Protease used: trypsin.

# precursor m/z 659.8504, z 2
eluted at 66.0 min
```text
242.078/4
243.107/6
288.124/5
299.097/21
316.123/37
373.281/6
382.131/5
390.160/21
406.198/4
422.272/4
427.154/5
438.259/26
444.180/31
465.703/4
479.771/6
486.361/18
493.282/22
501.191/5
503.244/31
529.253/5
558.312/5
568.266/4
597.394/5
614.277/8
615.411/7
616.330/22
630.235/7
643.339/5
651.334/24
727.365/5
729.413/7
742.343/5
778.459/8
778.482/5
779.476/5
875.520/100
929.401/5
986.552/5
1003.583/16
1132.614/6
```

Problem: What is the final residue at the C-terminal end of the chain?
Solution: Lysine, i.e. K.

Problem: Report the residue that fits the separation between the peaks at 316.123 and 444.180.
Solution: The distance between the peaks is 128.057, which fits the residue mass of glutamine (Q), 128.059.

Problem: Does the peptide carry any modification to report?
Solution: Nope.

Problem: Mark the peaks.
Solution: 373.281 y3; 486.361 y4; 615.411 y5; 778.482 y6; 875.520 y7; 438.259 y7^2; 1003.583 y8; 1132.614 y9; 316.123 b2; 444.180 b3; 597.394 y5-H2O; 986.552 y8-NH3; 493.282 y8-H2O^2; 558.312 y9-NH3^2; 427.154 b3-NH3; 929.401 b7-NH3; 651.334 prec-NH3^2; 503.244 int PYEL; 616.330 int PYELL; 729.413 int PYELLL

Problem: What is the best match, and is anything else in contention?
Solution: WEQPYELLLK
Confidence: confident

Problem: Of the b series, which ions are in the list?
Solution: b2 and b3.

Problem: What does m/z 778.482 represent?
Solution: The signal at m/z 778.482 corresponds to y6, namely the last 6 residues (YELLLK), charge 1+.

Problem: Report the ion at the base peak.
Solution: The peak at m/z 875.520 comes from y7, that is, the last 7 residues (PYELLLK), charge 1+.

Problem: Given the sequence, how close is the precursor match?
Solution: Error in ppm: -8.1 (calculated m/z 659.8557).